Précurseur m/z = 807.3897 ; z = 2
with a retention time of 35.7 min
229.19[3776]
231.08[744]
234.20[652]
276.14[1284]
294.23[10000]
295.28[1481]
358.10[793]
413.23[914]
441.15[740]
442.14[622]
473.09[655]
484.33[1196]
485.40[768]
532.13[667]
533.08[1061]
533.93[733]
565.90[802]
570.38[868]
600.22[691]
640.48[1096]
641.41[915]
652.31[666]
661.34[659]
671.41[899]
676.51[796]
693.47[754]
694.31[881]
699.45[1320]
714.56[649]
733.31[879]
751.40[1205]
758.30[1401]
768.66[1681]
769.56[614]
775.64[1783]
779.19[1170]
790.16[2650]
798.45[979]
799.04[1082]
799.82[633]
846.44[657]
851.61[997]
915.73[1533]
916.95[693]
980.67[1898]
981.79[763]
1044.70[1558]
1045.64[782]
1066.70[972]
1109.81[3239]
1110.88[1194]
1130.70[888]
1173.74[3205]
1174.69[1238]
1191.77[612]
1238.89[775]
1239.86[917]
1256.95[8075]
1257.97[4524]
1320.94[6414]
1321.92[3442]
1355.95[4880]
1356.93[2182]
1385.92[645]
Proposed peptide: GHVFEEM(ox)QRPGTPL (confident)
Modified residues: oxidation on M7; Chemical formula: C70H108N20O22S; Precursor mass error: -1.2 ppm; Bond coverage: 9 of 13; Order not shown by the fragments: H2-V3, P10-T12, P13-L14
Marked peaks:
b3: 294.23
y11: 1320.94
y2: 229.19
y11 iso1: 1321.92
y10: 1173.74
y7: 768.66
y9: 1044.70
y8: 915.73
b6: 699.45
b3-H2O: 276.14
y10 iso1: 1174.69
y5: 484.33
y13²⁺: 779.19
y6: 640.48
parent-H2O²⁺: 798.45
a6: 671.41
b9: 1130.70
b5: 570.38
b9²⁺: 565.90
y9 iso1: 1045.64
b12²⁺: 693.47
b4: 441.15
b7: 846.44
b12: 1385.92
y7 iso1: 769.56

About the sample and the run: The sample was sourced from Arabidopsis thaliana. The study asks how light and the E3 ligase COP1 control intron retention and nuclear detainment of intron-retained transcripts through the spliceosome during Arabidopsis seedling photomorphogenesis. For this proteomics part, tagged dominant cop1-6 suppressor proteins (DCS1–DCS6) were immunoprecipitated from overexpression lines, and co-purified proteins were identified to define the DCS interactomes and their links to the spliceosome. Recorded for this sample: genotype: DCS4 overexpression (Flag tag); treatment: immunoprecipitation bait DCS4 (Flag tag). The digestion used trypsin. MS/MS on Orbitrap Fusion, fragmentation by HCD. Fragments were measured at unit resolution, so match them within 0.5 m/z.